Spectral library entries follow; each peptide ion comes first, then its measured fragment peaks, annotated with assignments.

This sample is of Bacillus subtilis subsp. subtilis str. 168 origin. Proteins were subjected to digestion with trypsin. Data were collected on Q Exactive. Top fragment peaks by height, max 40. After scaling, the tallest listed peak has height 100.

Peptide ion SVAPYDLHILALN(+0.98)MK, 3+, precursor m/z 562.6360
110.072 5 immonium H
114.092 7
120.082 10
129.103 11 y1-H2O
130.087 6 y1-NH3
136.076 35 immonium Y
141.103 8
147.113 17 y1
159.113 100 a2
169.098 9 b2-H2O
175.120 4
187.108 44 b2
192.069 7
224.042 9
233.129 6
242.149 5
258.147 4 b3
278.154 28 y2
376.152 10 y3-NH3
393.181 5 y3
436.189 4
446.272 17
462.254 4 y8-NH3^2+
476.923 6 y12^3+
545.342 8
577.303 6 y5
628.309 20
632.373 8
633.381 8
690.386 5 y6
697.345 6
739.383 6 internal-PYDLHI
775.376 17
795.435 6
796.437 6
810.420 7
860.463 4
889.464 5
940.534 4 y8
1428.762 12 y12
Confidence: firm